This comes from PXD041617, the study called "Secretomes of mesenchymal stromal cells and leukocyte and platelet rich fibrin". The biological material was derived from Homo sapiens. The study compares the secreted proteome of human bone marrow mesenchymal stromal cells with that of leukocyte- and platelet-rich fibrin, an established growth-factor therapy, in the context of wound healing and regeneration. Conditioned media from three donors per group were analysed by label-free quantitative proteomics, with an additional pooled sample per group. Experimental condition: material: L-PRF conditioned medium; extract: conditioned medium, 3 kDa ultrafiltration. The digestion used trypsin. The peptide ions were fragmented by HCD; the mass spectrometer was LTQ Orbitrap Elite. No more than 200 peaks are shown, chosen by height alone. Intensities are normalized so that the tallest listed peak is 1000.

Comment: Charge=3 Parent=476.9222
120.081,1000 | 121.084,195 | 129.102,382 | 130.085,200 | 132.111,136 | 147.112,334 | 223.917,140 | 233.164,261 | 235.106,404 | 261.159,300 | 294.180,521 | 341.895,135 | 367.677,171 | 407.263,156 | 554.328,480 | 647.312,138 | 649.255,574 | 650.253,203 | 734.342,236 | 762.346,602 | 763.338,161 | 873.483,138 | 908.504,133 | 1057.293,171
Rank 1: DFDRDLIFLFK, 99%
Molecular formula: C69H101N15O18
Precursor mass error: -0.1 ppm
Matched intensity: 82%
Bonds covered: 6 of 10
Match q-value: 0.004
Specificity: one end was not made by the enzyme
Stretches of unproven order: D1-D5
Annotated peaks: F immonium = 120.08, F immonium isotope = 121.08, y1-H2O = 129.10, y1-NH3 = 130.09, y1 = 147.11, IF-CO internal = 233.16, a2 = 235.11, IF internal = 261.16, y2 = 294.18, y3 = 407.26, y4 = 554.33, b5 = 649.26, b5 isotope = 650.25, a6 = 734.34, b6 = 762.35